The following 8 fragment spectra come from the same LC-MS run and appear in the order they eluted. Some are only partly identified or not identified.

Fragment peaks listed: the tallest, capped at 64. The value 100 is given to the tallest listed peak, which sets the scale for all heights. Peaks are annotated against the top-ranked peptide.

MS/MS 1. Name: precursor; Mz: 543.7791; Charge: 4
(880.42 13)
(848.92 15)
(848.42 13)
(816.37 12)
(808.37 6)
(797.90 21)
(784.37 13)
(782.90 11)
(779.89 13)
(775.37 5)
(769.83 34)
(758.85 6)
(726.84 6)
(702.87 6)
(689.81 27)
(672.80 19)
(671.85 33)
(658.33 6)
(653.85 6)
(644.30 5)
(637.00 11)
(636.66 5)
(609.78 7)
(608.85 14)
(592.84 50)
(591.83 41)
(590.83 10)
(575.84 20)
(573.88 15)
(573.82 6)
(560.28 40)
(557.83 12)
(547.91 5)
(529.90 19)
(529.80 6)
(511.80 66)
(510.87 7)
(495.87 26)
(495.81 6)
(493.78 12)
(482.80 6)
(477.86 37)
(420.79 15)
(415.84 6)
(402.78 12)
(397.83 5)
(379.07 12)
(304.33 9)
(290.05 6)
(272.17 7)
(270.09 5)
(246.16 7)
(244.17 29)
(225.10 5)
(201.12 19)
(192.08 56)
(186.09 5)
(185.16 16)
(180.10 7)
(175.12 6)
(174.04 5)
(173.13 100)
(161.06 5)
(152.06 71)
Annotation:
* 244.17 = y2
* 644.30 = y10^2
* 758.85 = y12^2
* 816.37 = y13^2
* 880.42 = y14^2
* 201.12 = b2
* 173.13 = a2
Rank 1: SILVKDTQAMKEM(diox)HFHPK (confidence 25%) or SILVKDTQAM(diox)KEMHFHPK (confidence 10%)
Too few site-determining ions to place the modification firmly.

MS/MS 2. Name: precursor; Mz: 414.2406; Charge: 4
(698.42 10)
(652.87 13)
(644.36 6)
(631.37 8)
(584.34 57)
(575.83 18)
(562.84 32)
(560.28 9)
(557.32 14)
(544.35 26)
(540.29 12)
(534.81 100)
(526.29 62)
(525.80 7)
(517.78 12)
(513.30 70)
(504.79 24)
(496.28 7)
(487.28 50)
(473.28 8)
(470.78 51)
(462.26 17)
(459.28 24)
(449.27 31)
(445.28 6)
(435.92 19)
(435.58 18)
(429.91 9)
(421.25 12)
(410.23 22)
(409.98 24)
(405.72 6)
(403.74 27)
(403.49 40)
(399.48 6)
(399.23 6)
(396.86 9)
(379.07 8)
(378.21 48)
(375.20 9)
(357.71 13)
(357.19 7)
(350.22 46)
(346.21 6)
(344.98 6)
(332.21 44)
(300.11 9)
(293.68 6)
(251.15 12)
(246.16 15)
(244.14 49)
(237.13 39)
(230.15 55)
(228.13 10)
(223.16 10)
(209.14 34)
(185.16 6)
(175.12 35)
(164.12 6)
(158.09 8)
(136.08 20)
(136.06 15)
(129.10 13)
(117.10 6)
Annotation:
* 175.12 = y1
* 557.32 = y4
* 470.78 = y7^2
* 534.81 = y8^2
* 584.34 = y9^2
* 652.87 = y10^2
* 435.58 = y10^3
* 473.28 = y11^3
* 237.13 = b2
* 350.22 = b3
* 487.28 = b4
* 244.14 = b4^2
* 293.68 = b5^2
* 357.71 = b6^2
* 158.09 = y1-NH3
* 540.29 = y4-NH3
* 405.72 = y6-NH3^2
* 526.29 = y8-NH3^2
* 575.83 = y9-NH3^2
* 644.36 = y10-NH3^2
* 332.21 = b3-H2O
* 462.26 = b8-H2O^2
* 209.14 = a2
* 459.28 = a4
* 409.98 = parent-NH3^4
* 223.16 = internal LH-CO
* 228.13 = internal VQ
* 251.15 = internal LH
* 410.23 = parent-NH3^4 M+1
* 435.92 = y10^3 M+1
Rank 1: HVLHVQLNRPNK(carb)R (confidence 85%)
Monoisotopic mass: 1652.9335 Da; Species: Homo sapiens

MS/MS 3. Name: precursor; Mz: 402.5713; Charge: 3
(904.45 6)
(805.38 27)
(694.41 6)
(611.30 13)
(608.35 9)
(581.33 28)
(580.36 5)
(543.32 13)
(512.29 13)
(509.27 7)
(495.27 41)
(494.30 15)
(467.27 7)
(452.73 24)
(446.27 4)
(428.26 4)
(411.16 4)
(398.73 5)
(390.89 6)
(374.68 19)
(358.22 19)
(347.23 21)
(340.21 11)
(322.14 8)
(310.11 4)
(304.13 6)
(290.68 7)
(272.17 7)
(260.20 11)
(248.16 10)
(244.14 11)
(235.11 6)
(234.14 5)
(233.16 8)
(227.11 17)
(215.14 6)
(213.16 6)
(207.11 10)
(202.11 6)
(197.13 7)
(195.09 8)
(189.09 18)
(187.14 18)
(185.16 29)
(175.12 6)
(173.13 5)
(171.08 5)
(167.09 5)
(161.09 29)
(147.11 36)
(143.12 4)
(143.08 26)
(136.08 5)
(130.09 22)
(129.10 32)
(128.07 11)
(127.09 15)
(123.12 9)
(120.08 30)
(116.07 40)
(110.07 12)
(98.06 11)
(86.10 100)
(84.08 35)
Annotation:
* 147.11 = y1
* 260.20 = y2
* 347.23 = y3
* 494.30 = y4
* 581.33 = y5
* 694.41 = y6
* 244.14 = b2
* 512.29 = b4
* 129.10 = y1-H2O
* 130.09 = y1-NH3
* 227.11 = b2-NH3
* 495.27 = b4-NH3
* 608.35 = b5-NH3
* 304.13 = internal SFS-H2O
* 322.14 = internal SFS
* 84.08 = imm(K-NH3)
* 86.10 = imm(L/I)
* 120.08 = imm(F)
Rank 1: SRPK(carb)LSFSLK (confidence 90%)
Monoisotopic mass: 1204.6928 Da; Species: Homo sapiens

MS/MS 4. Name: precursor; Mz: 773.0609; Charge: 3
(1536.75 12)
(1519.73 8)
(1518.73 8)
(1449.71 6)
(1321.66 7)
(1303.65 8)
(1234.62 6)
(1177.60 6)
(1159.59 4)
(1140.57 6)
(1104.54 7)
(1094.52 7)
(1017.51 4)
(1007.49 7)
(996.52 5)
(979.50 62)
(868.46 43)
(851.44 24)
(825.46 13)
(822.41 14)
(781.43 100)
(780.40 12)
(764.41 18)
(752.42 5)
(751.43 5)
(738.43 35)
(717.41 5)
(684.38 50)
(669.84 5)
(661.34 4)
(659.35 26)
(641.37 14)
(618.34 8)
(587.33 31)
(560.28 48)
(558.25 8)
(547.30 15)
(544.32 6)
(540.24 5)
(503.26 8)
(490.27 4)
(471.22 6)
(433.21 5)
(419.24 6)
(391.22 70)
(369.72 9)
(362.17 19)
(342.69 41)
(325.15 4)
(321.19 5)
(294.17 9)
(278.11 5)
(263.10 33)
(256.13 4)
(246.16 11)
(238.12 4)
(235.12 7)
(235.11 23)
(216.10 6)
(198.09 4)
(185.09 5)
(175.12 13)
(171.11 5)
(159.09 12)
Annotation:
* 175.12 = y1
* 490.27 = y4
* 587.33 = y5
* 294.17 = y5^2
* 684.38 = y6
* 342.69 = y6^2
* 781.43 = y7
* 391.22 = y7^2
* 868.46 = y8
* 996.52 = y9
* 1140.57 = y11
* 669.84 = y13^2
* 263.10 = b2
* 362.17 = b3
* 433.21 = b4
* 780.40 = b7
* 851.44 = b8
* 979.50 = b9
* 1177.60 = b11
* 1234.62 = b12
* 1321.66 = b13
* 1449.71 = b14
* 1536.75 = b15
* 764.41 = y7-NH3
* 1159.59 = b11-H2O
* 1303.65 = b13-H2O
* 1518.73 = b15-H2O
* 235.11 = a2
* 171.11 = internal VA
* 185.09 = internal SP
* 198.09 = internal SQ-H2O
* 216.10 = internal SQ
* 235.12 = internal PH
* 238.12 = internal PTG-H2O
* 256.13 = internal PTG
* 419.24 = internal APHL
* 471.22 = internal PTGSQ
* 547.30 = internal PHLAQ
* 558.25 = internal PTGSQS
* 1519.73 = b15-H2O M+1
Rank 1: DFVAPHLAQPTGSQSPPPGSK(carb)R (confidence 90%)
Monoisotopic mass: 2316.1611 Da; Species: Homo sapiens

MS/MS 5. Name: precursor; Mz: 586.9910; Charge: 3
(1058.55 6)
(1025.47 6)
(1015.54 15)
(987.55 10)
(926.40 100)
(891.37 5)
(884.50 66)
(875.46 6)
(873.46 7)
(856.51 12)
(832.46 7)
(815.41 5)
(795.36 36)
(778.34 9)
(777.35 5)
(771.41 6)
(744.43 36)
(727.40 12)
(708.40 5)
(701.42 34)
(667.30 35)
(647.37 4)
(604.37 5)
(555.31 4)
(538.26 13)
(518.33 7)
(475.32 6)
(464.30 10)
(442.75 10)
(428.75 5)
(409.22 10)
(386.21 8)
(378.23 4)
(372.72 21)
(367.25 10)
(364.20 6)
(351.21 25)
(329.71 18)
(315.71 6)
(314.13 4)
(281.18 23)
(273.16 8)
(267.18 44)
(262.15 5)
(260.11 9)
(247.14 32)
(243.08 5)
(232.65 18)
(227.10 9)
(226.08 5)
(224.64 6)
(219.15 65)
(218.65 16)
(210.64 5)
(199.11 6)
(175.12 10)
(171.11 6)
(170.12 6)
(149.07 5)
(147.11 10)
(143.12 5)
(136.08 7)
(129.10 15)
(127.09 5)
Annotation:
* 147.11 = y1
* 518.33 = y4
* 647.37 = y5
* 744.43 = y6
* 372.72 = y6^2
* 875.46 = y7
* 367.25 = b3
* 464.30 = b4
* 232.65 = b4^2
* 281.18 = b5^2
* 329.71 = b6^2
* 378.23 = b7^2
* 884.50 = b8
* 442.75 = b8^2
* 1015.54 = b9
* 129.10 = y1-H2O
* 727.40 = y6-NH3
* 364.20 = y6-NH3^2
* 175.12 = b3-H2O^2
* 856.51 = a8
* 987.55 = a9
* 314.13 = internal PES
* 351.21 = internal PRP
Rank 1: LPRPPPPEMPESLK(carb)K (confidence 85%)
Monoisotopic mass: 1757.9498 Da; Species: Homo sapiens

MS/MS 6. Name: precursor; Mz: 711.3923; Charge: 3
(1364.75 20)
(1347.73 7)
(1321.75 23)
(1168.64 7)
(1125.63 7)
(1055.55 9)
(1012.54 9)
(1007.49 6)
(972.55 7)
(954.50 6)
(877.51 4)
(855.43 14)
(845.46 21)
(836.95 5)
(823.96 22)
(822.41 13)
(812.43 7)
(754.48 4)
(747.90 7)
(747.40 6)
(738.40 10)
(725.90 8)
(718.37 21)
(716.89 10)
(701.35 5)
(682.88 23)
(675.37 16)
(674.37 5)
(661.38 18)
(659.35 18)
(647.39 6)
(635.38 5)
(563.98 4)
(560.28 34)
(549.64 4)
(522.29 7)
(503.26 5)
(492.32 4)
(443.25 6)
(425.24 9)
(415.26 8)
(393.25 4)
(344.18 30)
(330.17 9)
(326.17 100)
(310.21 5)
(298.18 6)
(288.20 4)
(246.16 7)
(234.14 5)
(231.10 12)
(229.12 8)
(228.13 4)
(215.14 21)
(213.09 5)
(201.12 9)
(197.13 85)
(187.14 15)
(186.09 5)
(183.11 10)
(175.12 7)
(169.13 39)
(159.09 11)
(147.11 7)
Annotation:
* 147.11 = y1
* 234.14 = y2
* 718.37 = y6
* 855.43 = y7
* 954.50 = y8
* 1055.55 = y9
* 1168.64 = y10
* 1364.75 = y12
* 682.88 = y12^2
* 747.40 = y13^2
* 845.46 = y15^2
* 215.14 = b2
* 344.18 = b3
* 443.25 = b4
* 701.35 = y6-NH3
* 1347.73 = y12-NH3
* 674.37 = y12-NH3^2
* 738.40 = y13-H2O^2
* 836.95 = y15-NH3^2
* 197.13 = b2-H2O
* 326.17 = b3-H2O
* 425.24 = b4-H2O
* 522.29 = b5-H2O
* 187.14 = a2
* 415.26 = a4
* 183.11 = internal TV-H2O
* 201.12 = internal TV
* 213.09 = internal TE-H2O
* 229.12 = internal EV
* 231.10 = internal TE
* 310.21 = internal PVL
* 330.17 = internal TEV
* 635.38 = internal PVEPVL
* 647.39 = internal PVLTVH
* 747.90 = y13^2 M+1
Rank 1: LTEVPVEPVLTVHPESK(carb)SK (confidence 85%)
Monoisotopic mass: 2131.1525 Da; Species: Homo sapiens

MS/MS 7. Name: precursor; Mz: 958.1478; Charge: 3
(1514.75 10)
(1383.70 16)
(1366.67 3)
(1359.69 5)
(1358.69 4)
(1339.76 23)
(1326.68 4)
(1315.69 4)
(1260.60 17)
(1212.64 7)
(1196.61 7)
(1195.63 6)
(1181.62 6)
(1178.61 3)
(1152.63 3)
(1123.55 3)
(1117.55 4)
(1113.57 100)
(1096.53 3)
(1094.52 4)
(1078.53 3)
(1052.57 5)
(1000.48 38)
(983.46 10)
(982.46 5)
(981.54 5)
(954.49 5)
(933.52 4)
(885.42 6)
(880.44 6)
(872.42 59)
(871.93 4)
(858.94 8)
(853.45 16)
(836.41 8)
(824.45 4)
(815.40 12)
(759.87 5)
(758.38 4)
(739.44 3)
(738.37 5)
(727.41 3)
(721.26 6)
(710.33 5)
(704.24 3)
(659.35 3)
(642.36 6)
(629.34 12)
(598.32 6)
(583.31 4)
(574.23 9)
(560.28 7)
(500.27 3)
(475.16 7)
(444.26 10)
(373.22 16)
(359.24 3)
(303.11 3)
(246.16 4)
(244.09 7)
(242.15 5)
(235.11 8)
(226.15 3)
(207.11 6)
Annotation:
* 373.22 = y3
* 444.26 = y4
* 629.34 = y6
* 758.38 = y7
* 815.40 = y8
* 872.42 = y9
* 1000.48 = y10
* 1113.57 = y11
* 1212.64 = y12
* 1326.68 = y13
* 1383.70 = y14
* 242.15 = b3
* 824.45 = b8
* 1195.63 = b11
* 598.32 = b11^2
* 1358.69 = b12
* 880.44 = b16^2
* 983.46 = y10-NH3
* 1096.53 = y11-NH3
* 1366.67 = y14-NH3
* 1178.61 = b11-NH3
* 871.93 = b16-NH3^2
* 207.11 = internal AY-CO
* 226.15 = internal PK
* 235.11 = internal AY
* 244.09 = internal GGE
* 303.11 = internal MGN
* 583.31 = internal PKEEV
Rank 1: AGIPKEEVK(carb)EAYMGNVLQGGEGQAPTR (confidence 70%) or AGIPK(carb)EEVKEAYMGNVLQGGEGQAPTR (confidence 20%)
Too few site-determining ions to place the modification firmly.
Species: Homo sapiens

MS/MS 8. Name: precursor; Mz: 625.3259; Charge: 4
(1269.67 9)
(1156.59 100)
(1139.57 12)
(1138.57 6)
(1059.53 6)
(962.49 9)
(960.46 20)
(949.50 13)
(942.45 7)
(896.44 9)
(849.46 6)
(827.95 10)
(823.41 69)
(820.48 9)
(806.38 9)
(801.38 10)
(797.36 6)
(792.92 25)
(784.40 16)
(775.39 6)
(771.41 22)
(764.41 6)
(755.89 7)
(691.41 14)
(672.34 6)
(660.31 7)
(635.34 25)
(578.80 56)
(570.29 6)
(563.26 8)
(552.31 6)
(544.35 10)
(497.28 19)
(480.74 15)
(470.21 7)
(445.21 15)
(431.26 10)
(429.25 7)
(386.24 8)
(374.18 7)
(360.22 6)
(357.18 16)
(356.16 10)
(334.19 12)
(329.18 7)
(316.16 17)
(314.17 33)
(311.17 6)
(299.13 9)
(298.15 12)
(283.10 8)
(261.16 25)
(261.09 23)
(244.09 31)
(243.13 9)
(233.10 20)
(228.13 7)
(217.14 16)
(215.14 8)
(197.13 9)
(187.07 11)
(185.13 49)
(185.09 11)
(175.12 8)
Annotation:
* 261.16 = y2
* 360.22 = y3
* 497.28 = y4
* 823.41 = y7
* 960.46 = y8
* 480.74 = y8^2
* 1059.53 = y9
* 1156.59 = y10
* 578.80 = y10^2
* 1269.67 = y11
* 635.34 = y11^2
* 764.41 = y13^2
* 792.92 = y14^2
* 849.46 = y15^2
* 185.13 = b2
* 314.17 = b3
* 445.21 = b4
* 672.34 = b7
* 801.38 = b8
* 806.38 = y7-NH3
* 942.45 = y8-H2O
* 1138.57 = y10-H2O
* 1139.57 = y10-NH3
* 755.89 = y13-NH3^2
* 784.40 = y14-NH3^2
* 962.49 = y18-NH3^2
* 187.07 = internal GE
* 197.13 = internal PV
* 215.14 = internal IE-CO
* 228.13 = internal LGG
* 233.10 = internal EM-CO
* 243.13 = internal IE
* 244.09 = internal GGE
* 261.09 = internal EM
* 298.15 = internal GSK(carb)-H2O
* 316.16 = internal GSK(carb)
* 334.19 = internal PVH
* 356.16 = internal IEM-H2O
* 357.18 = internal LGGE
* 374.18 = internal IEM
* 429.25 = internal LGSK(carb)
* 563.26 = internal PNDHV
* 660.31 = internal PVHPND
Rank 1: AIEMLGGELGSK(carb)IPVHPNDHVNK (confidence 85%)
Monoisotopic mass: 2497.2747 Da; Species: Homo sapiens

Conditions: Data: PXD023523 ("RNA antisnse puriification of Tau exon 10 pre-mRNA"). The sample was sourced from Homo sapiens. RNA antisense purification with mass spectrometry (RAP-MS) was used to identify RNA-binding proteins that interact with Tau pre-mRNA around exon 10 in UV-crosslinked SH-SY5Y neuroblastoma cells stably expressing a Tau minigene. Pull-downs with Tau minigene-targeting probes were compared with pull-downs using GAPDH mature mRNA probes as a negative control, two replicates each. The sample: strain: SH-SY5Y; material: cells; genotype: stably expressing Tau minigene; treatment: Tau minigene pre-mRNA probe pull-down; extract: RNA antisense purification after UV crosslinking. Proteins were digested with trypsin. The spectra come from Q Exactive HF, and fragmentation was by HCD.